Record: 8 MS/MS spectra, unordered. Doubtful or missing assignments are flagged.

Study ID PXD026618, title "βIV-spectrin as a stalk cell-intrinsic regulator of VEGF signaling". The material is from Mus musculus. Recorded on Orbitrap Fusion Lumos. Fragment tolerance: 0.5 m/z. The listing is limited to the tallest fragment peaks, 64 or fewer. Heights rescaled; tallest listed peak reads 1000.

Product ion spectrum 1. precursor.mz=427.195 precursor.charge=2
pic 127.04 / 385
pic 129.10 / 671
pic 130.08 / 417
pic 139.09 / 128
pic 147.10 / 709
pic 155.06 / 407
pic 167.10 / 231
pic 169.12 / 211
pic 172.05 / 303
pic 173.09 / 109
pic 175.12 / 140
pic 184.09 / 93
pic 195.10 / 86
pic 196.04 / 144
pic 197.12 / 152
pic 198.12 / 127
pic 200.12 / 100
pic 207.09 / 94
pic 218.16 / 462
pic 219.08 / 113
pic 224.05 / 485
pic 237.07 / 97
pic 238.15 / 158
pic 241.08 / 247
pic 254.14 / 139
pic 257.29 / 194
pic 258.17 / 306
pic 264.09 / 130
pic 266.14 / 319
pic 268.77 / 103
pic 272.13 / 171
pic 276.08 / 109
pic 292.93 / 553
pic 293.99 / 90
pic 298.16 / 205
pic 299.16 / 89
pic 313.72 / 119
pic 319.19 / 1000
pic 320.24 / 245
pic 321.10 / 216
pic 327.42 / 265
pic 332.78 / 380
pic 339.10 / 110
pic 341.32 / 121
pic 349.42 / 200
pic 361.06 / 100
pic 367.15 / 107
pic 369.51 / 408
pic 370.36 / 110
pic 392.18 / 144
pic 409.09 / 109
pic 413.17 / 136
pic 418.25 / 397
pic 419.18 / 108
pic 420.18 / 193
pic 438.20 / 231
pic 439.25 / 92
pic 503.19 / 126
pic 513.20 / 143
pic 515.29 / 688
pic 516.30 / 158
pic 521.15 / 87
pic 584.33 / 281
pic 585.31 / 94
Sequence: GNS(+79.97)PVTAK
Certainty: firm
Peak identities:
pic 127.04 / 385 "n/a"
pic 129.10 / 671 "y1-H2O"
pic 130.08 / 417 "n/a"
pic 139.09 / 128 "n/a"
pic 147.10 / 709 "y1"
pic 155.06 / 407 "b2-NH3"
pic 167.10 / 231 "n/a"
pic 169.12 / 211 "n/a"
pic 172.05 / 303 "b2"
pic 173.09 / 109 "n/a"
pic 175.12 / 140 "n/a"
pic 184.09 / 93 "n/a"
pic 195.10 / 86 "n/a"
pic 196.04 / 144 "n/a"
pic 197.12 / 152 "n/a"
pic 198.12 / 127 "n/a"
pic 200.12 / 100 "y2-H2O"
pic 207.09 / 94 "n/a"
pic 218.16 / 462 "y2"
pic 219.08 / 113 "n/a"
pic 224.05 / 485 "n/a"
pic 237.07 / 97 "n/a"
pic 238.15 / 158 "n/a"
pic 241.08 / 247 "b3-H3PO4"
pic 254.14 / 139 "n/a"
pic 257.29 / 194 "n/a"
pic 258.17 / 306 "y5++"
pic 264.09 / 130 "n/a"
pic 266.14 / 319 "n/a"
pic 268.77 / 103 "n/a"
pic 272.13 / 171 "n/a"
pic 276.08 / 109 "n/a"
pic 292.93 / 553 "n/a"
pic 293.99 / 90 "n/a"
pic 298.16 / 205 "n/a"
pic 299.16 / 89 "n/a"
pic 313.72 / 119 "n/a"
pic 319.19 / 1000 "y3"
pic 320.24 / 245 "n/a"
pic 321.10 / 216 "n/a"
pic 327.42 / 265 "n/a"
pic 332.78 / 380 "n/a"
pic 339.10 / 110 "b3"
pic 341.32 / 121 "n/a"
pic 349.42 / 200 "n/a"
pic 361.06 / 100 "n/a"
pic 367.15 / 107 "n/a"
pic 369.51 / 408 "n/a"
pic 370.36 / 110 "n/a"
pic 392.18 / 144 "n/a"
pic 409.09 / 109 "n/a"
pic 413.17 / 136 "n/a"
pic 418.25 / 397 "n/a"
pic 419.18 / 108 "n/a"
pic 420.18 / 193 "n/a"
pic 438.20 / 231 "n/a"
pic 439.25 / 92 "n/a"
pic 503.19 / 126 "n/a"
pic 513.20 / 143 "n/a"
pic 515.29 / 688 "y5"
pic 516.30 / 158 "y5 iso1"
pic 521.15 / 87 "n/a"
pic 584.33 / 281 "y6-H3PO4"
pic 585.31 / 94 "y6-H3PO4 iso1"

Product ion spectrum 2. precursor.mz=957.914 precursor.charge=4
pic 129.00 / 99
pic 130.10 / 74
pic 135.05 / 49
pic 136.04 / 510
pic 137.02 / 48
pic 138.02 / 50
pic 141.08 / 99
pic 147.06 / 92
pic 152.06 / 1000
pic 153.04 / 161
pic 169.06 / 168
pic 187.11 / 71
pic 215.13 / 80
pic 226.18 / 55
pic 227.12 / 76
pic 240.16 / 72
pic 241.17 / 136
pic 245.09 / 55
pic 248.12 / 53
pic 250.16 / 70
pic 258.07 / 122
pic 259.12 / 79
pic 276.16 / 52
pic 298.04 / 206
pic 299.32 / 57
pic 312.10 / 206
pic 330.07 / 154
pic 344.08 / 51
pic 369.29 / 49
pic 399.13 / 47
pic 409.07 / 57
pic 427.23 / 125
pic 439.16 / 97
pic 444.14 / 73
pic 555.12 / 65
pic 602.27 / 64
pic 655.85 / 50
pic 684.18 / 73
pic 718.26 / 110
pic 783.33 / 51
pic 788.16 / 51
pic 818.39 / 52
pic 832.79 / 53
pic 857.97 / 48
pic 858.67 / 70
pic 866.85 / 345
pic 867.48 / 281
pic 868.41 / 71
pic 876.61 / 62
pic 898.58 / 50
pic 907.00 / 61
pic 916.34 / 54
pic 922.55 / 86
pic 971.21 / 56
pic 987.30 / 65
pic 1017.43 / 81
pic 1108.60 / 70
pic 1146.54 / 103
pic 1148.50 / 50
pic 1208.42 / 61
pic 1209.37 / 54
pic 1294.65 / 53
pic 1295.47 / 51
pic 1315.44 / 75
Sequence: unidentified

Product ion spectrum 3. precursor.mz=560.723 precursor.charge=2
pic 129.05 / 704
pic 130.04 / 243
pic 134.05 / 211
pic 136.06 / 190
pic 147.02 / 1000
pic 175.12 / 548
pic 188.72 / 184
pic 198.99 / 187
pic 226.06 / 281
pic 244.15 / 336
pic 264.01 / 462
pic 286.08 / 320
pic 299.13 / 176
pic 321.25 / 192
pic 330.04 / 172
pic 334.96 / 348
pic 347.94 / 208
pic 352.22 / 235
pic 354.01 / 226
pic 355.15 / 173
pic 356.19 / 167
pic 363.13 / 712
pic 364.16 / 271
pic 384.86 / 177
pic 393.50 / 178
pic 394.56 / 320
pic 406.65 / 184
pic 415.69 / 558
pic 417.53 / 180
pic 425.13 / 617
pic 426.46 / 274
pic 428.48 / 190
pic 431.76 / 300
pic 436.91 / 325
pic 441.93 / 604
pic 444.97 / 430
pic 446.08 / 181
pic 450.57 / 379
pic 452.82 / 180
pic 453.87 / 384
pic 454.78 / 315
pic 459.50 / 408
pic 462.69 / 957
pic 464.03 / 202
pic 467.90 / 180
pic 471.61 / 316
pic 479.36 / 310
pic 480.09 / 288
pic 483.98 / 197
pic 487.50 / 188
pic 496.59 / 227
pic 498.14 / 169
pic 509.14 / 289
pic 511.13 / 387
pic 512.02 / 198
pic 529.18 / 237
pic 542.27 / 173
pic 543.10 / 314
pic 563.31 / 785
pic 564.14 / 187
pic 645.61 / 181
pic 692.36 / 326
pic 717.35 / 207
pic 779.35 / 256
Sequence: SSS(+79.97)SESLSEK
Certainty: fair
Next best: SS(+79.97)SSESLSEK (speculative); S(+79.97)SSSESLSEK (speculative); SSSS(+79.97)ESLSEK (speculative)
The peaks do not settle the modification site.
Peak identities for the leading candidate:
pic 129.05 / 704 "n/a"
pic 130.04 / 243 "n/a"
pic 134.05 / 211 "n/a"
pic 136.06 / 190 "n/a"
pic 147.02 / 1000 "y1 or a2"
pic 175.12 / 548 "b2"
pic 188.72 / 184 "n/a"
pic 198.99 / 187 "n/a"
pic 226.06 / 281 "n/a"
pic 244.15 / 336 "b3-H3PO4"
pic 264.01 / 462 "n/a"
pic 286.08 / 320 "n/a"
pic 299.13 / 176 "n/a"
pic 321.25 / 192 "n/a"
pic 330.04 / 172 "n/a"
pic 334.96 / 348 "n/a"
pic 347.94 / 208 "n/a"
pic 352.22 / 235 "n/a"
pic 354.01 / 226 "n/a"
pic 355.15 / 173 "n/a"
pic 356.19 / 167 "n/a"
pic 363.13 / 712 "y3"
pic 364.16 / 271 "n/a"
pic 384.86 / 177 "n/a"
pic 393.50 / 178 "n/a"
pic 394.56 / 320 "n/a"
pic 406.65 / 184 "n/a"
pic 415.69 / 558 "n/a"
pic 417.53 / 180 "n/a"
pic 425.13 / 617 "n/a"
pic 426.46 / 274 "n/a"
pic 428.48 / 190 "n/a"
pic 431.76 / 300 "n/a"
pic 436.91 / 325 "n/a"
pic 441.93 / 604 "n/a"
pic 444.97 / 430 "n/a"
pic 446.08 / 181 "n/a"
pic 450.57 / 379 "n/a"
pic 452.82 / 180 "n/a"
pic 453.87 / 384 "n/a"
pic 454.78 / 315 "n/a"
pic 459.50 / 408 "n/a"
pic 462.69 / 957 "n/a"
pic 464.03 / 202 "n/a"
pic 467.90 / 180 "n/a"
pic 471.61 / 316 "n/a"
pic 479.36 / 310 "n/a"
pic 480.09 / 288 "n/a"
pic 483.98 / 197 "n/a"
pic 487.50 / 188 "n/a"
pic 496.59 / 227 "n/a"
pic 498.14 / 169 "n/a"
pic 509.14 / 289 "n/a"
pic 511.13 / 387 "n/a"
pic 512.02 / 198 "n/a"
pic 529.18 / 237 "n/a"
pic 542.27 / 173 "n/a"
pic 543.10 / 314 "n/a"
pic 563.31 / 785 "y5"
pic 564.14 / 187 "y5 iso1"
pic 645.61 / 181 "n/a"
pic 692.36 / 326 "y6"
pic 717.35 / 207 "n/a"
pic 779.35 / 256 "y7"

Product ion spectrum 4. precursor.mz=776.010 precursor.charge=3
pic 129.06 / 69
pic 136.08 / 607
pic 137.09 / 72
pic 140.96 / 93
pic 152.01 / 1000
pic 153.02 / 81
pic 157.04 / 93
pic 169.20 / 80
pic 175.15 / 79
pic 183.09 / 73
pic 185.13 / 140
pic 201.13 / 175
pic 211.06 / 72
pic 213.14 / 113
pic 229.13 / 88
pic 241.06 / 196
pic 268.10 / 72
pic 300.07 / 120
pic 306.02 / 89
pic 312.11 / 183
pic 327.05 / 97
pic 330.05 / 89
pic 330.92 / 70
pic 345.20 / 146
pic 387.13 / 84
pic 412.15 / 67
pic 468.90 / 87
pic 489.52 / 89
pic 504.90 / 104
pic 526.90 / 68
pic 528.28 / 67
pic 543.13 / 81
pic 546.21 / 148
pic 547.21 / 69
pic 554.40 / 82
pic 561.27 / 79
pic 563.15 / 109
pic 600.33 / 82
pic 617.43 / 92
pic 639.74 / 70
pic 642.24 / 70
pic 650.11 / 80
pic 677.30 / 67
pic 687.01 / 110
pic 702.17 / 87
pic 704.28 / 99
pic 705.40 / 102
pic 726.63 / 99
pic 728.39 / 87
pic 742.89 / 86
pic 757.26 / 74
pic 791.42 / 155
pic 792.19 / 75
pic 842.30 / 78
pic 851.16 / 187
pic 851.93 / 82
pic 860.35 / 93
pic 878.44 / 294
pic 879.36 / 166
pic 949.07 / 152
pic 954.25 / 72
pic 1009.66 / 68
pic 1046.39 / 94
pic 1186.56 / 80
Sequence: EVSPDPSTTGAAS(+79.97)PASSSAGGSVAR
Certainty: fair
Next best: EVSPDPSTT(+79.97)GAASPASSSAGGSVAR (speculative); EVS(+79.97)PDPSTTGAASPASSSAGGSVAR (speculative)
The peaks do not settle the modification site.
Peak identities for the leading candidate:
pic 129.06 / 69 "n/a"
pic 136.08 / 607 "n/a"
pic 137.09 / 72 "n/a"
pic 140.96 / 93 "n/a"
pic 152.01 / 1000 "n/a"
pic 153.02 / 81 "n/a"
pic 157.04 / 93 "y1-H2O"
pic 169.20 / 80 "n/a"
pic 175.15 / 79 "y1"
pic 183.09 / 73 "n/a"
pic 185.13 / 140 "n/a"
pic 201.13 / 175 "a2"
pic 211.06 / 72 "b2-H2O"
pic 213.14 / 113 "n/a"
pic 229.13 / 88 "b2"
pic 241.06 / 196 "n/a"
pic 268.10 / 72 "n/a"
pic 300.07 / 120 "n/a"
pic 306.02 / 89 "n/a"
pic 312.11 / 183 "n/a"
pic 327.05 / 97 "y3-H2O"
pic 330.05 / 89 "n/a"
pic 330.92 / 70 "n/a"
pic 345.20 / 146 "y3"
pic 387.13 / 84 "n/a"
pic 412.15 / 67 "n/a"
pic 468.90 / 87 "n/a"
pic 489.52 / 89 "n/a"
pic 504.90 / 104 "n/a"
pic 526.90 / 68 "n/a"
pic 528.28 / 67 "n/a"
pic 543.13 / 81 "n/a"
pic 546.21 / 148 "y6"
pic 547.21 / 69 "y6 iso1"
pic 554.40 / 82 "n/a"
pic 561.27 / 79 "n/a"
pic 563.15 / 109 "n/a"
pic 600.33 / 82 "y7-NH3"
pic 617.43 / 92 "y7"
pic 639.74 / 70 "n/a"
pic 642.24 / 70 "n/a"
pic 650.11 / 80 "n/a"
pic 677.30 / 67 "n/a"
pic 687.01 / 110 "n/a"
pic 702.17 / 87 "n/a"
pic 704.28 / 99 "y8"
pic 705.40 / 102 "n/a"
pic 726.63 / 99 "n/a"
pic 728.39 / 87 "n/a"
pic 742.89 / 86 "n/a"
pic 757.26 / 74 "y17++"
pic 791.42 / 155 "y9"
pic 792.19 / 75 "n/a"
pic 842.30 / 78 "n/a"
pic 851.16 / 187 "y19++ or y20-H3PO4++"
pic 851.93 / 82 "n/a"
pic 860.35 / 93 "y10-H2O"
pic 878.44 / 294 "y10"
pic 879.36 / 166 "y10 iso1"
pic 949.07 / 152 "n/a"
pic 954.25 / 72 "n/a"
pic 1009.66 / 68 "n/a"
pic 1046.39 / 94 "y12"
pic 1186.56 / 80 "y14-H3PO4"

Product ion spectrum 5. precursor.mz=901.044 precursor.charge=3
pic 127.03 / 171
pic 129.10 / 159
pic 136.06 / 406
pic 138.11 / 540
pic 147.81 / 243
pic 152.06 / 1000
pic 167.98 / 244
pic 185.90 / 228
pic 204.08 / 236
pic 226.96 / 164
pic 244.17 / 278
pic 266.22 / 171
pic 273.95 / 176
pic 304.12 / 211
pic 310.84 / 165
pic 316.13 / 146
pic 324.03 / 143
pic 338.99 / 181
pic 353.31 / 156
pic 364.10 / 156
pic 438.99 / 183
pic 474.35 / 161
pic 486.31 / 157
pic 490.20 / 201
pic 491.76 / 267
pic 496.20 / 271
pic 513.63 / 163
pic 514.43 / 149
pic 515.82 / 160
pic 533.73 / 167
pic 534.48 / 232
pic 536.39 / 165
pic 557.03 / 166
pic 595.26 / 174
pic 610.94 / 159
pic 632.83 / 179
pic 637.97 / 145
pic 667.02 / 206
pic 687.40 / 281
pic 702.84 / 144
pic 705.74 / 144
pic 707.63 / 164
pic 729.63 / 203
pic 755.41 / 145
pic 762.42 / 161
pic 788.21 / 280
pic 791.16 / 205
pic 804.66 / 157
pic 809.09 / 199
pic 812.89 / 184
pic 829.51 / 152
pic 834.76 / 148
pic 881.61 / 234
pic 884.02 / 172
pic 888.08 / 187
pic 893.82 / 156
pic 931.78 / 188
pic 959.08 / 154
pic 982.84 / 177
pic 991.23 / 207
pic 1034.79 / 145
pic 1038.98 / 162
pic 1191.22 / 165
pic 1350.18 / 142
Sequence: not identified

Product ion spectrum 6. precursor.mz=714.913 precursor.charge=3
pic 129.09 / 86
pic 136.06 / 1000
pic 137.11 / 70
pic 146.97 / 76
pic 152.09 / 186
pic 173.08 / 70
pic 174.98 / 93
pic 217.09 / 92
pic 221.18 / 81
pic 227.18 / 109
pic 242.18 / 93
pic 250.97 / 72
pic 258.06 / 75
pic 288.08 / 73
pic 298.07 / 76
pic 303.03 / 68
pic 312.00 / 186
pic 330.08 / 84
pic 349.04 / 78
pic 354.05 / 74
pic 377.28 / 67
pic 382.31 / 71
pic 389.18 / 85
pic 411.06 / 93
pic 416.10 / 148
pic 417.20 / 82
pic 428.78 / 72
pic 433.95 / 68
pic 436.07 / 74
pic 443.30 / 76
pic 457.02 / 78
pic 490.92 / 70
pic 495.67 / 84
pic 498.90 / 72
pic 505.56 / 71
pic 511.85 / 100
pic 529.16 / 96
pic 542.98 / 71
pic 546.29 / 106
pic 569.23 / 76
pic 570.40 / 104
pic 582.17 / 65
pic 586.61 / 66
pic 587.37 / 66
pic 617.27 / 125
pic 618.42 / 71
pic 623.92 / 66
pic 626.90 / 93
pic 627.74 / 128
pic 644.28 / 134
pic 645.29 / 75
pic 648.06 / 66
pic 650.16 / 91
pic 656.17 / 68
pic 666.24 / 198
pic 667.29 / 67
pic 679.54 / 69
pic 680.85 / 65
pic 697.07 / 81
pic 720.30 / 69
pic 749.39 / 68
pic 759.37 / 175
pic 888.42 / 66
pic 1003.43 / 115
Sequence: T(+79.97)S(+79.97)SDDESEEDEDDLLQR
Certainty: speculative
Next best: TS(+79.97)SDDES(+79.97)EEDEDDLLQR (speculative); TS(+79.97)S(+79.97)DDESEEDEDDLLQR (speculative); T(+79.97)SSDDES(+79.97)EEDEDDLLQR (speculative)
The peaks do not settle the modification site.
Peak identities for the leading candidate:
pic 129.09 / 86 "n/a"
pic 136.06 / 1000 "n/a"
pic 137.11 / 70 "n/a"
pic 146.97 / 76 "n/a"
pic 152.09 / 186 "y2++"
pic 173.08 / 70 "n/a"
pic 174.98 / 93 "y1"
pic 217.09 / 92 "n/a"
pic 221.18 / 81 "n/a"
pic 227.18 / 109 "n/a"
pic 242.18 / 93 "n/a"
pic 250.97 / 72 "b2-H3PO4"
pic 258.06 / 75 "n/a"
pic 288.08 / 73 "n/a"
pic 298.07 / 76 "n/a"
pic 303.03 / 68 "y2"
pic 312.00 / 186 "n/a"
pic 330.08 / 84 "n/a"
pic 349.04 / 78 "n/a"
pic 354.05 / 74 "n/a"
pic 377.28 / 67 "n/a"
pic 382.31 / 71 "n/a"
pic 389.18 / 85 "n/a"
pic 411.06 / 93 "n/a"
pic 416.10 / 148 "y3"
pic 417.20 / 82 "n/a"
pic 428.78 / 72 "n/a"
pic 433.95 / 68 "n/a"
pic 436.07 / 74 "b3"
pic 443.30 / 76 "n/a"
pic 457.02 / 78 "b8-H3PO4++"
pic 490.92 / 70 "n/a"
pic 495.67 / 84 "n/a"
pic 498.90 / 72 "n/a"
pic 505.56 / 71 "n/a"
pic 511.85 / 100 "n/a"
pic 529.16 / 96 "y4"
pic 542.98 / 71 "n/a"
pic 546.29 / 106 "n/a"
pic 569.23 / 76 "n/a"
pic 570.40 / 104 "b9++"
pic 582.17 / 65 "n/a"
pic 586.61 / 66 "n/a"
pic 587.37 / 66 "n/a"
pic 617.27 / 125 "n/a"
pic 618.42 / 71 "n/a"
pic 623.92 / 66 "n/a"
pic 626.90 / 93 "n/a"
pic 627.74 / 128 "n/a"
pic 644.28 / 134 "y5"
pic 645.29 / 75 "y5 iso1"
pic 648.06 / 66 "b5-H2O"
pic 650.16 / 91 "n/a"
pic 656.17 / 68 "n/a"
pic 666.24 / 198 "n/a"
pic 667.29 / 67 "n/a"
pic 679.54 / 69 "n/a"
pic 680.85 / 65 "n/a"
pic 697.07 / 81 "b6-H3PO4"
pic 720.30 / 69 "n/a"
pic 749.39 / 68 "n/a"
pic 759.37 / 175 "y6"
pic 888.42 / 66 "y7"
pic 1003.43 / 115 "y8"

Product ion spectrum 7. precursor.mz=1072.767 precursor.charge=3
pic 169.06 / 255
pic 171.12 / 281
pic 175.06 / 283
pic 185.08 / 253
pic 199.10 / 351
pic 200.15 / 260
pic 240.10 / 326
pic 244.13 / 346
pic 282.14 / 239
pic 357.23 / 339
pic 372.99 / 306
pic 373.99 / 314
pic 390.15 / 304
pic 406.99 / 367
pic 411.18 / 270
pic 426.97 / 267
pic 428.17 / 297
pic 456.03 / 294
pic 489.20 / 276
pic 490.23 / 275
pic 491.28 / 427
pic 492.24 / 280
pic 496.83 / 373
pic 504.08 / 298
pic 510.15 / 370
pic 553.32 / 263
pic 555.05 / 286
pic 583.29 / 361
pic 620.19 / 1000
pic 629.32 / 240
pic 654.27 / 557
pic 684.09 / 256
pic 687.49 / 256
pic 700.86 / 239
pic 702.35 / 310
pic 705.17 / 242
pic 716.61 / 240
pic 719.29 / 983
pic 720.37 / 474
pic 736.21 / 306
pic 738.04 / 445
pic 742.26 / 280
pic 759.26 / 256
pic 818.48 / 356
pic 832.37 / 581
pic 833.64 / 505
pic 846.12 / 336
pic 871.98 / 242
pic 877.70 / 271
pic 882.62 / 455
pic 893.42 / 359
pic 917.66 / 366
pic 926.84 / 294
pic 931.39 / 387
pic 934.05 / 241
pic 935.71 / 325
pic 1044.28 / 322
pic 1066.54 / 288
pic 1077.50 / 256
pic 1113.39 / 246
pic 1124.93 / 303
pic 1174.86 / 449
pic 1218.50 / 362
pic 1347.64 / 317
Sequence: no peptide assigned

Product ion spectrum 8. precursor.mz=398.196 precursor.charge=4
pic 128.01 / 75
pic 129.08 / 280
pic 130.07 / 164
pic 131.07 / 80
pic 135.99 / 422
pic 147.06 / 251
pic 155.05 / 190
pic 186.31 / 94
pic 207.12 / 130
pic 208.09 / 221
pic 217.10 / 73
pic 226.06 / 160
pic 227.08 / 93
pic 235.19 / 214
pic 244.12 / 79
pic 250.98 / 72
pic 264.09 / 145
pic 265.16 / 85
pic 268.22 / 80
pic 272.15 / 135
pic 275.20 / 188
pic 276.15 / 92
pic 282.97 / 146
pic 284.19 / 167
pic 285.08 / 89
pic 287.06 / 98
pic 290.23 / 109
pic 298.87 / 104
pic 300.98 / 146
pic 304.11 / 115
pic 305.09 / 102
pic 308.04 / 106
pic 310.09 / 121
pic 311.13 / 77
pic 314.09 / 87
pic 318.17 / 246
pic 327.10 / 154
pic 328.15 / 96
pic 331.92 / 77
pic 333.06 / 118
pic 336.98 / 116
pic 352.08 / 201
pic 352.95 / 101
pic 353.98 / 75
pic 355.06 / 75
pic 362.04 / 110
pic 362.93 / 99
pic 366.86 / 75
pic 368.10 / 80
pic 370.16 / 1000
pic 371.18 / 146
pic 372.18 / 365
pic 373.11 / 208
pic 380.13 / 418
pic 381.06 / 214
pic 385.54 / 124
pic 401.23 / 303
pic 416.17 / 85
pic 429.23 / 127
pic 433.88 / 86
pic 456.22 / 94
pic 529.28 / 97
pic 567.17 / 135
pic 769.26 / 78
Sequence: KPPS(+79.97)HPPPHYPGAK
Certainty: firm
Peak identities:
pic 128.01 / 75 "n/a"
pic 129.08 / 280 "n/a"
pic 130.07 / 164 "n/a"
pic 131.07 / 80 "n/a"
pic 135.99 / 422 "Imm-Y"
pic 147.06 / 251 "y1"
pic 155.05 / 190 "n/a"
pic 186.31 / 94 "n/a"
pic 207.12 / 130 "n/a"
pic 208.09 / 221 "b2-H2O"
pic 217.10 / 73 "n/a"
pic 226.06 / 160 "b2"
pic 227.08 / 93 "n/a"
pic 235.19 / 214 "n/a"
pic 244.12 / 79 "n/a"
pic 250.98 / 72 "n/a"
pic 264.09 / 145 "n/a"
pic 265.16 / 85 "n/a"
pic 268.22 / 80 "y5++"
pic 272.15 / 135 "n/a"
pic 275.20 / 188 "y3"
pic 276.15 / 92 "n/a"
pic 282.97 / 146 "n/a"
pic 284.19 / 167 "n/a"
pic 285.08 / 89 "n/a"
pic 287.06 / 98 "n/a"
pic 290.23 / 109 "n/a"
pic 298.87 / 104 "n/a"
pic 300.98 / 146 "n/a"
pic 304.11 / 115 "n/a"
pic 305.09 / 102 "n/a"
pic 308.04 / 106 "n/a"
pic 310.09 / 121 "n/a"
pic 311.13 / 77 "n/a"
pic 314.09 / 87 "b5++ or b6-H3PO4++"
pic 318.17 / 246 "n/a"
pic 327.10 / 154 "n/a"
pic 328.15 / 96 "n/a"
pic 331.92 / 77 "n/a"
pic 333.06 / 118 "n/a"
pic 336.98 / 116 "n/a"
pic 352.08 / 201 "n/a"
pic 352.95 / 101 "n/a"
pic 353.98 / 75 "n/a"
pic 355.06 / 75 "y4-NH3"
pic 362.04 / 110 "n/a"
pic 362.93 / 99 "n/a"
pic 366.86 / 75 "n/a"
pic 368.10 / 80 "n/a"
pic 370.16 / 1000 "n/a"
pic 371.18 / 146 "n/a"
pic 372.18 / 365 "y4"
pic 373.11 / 208 "n/a"
pic 380.13 / 418 "n/a"
pic 381.06 / 214 "n/a"
pic 385.54 / 124 "n/a"
pic 401.23 / 303 "n/a"
pic 416.17 / 85 "n/a"
pic 429.23 / 127 "n/a"
pic 433.88 / 86 "y8++"
pic 456.22 / 94 "n/a"
pic 529.28 / 97 "b5-H3PO4"
pic 567.17 / 135 "n/a"
pic 769.26 / 78 "y7"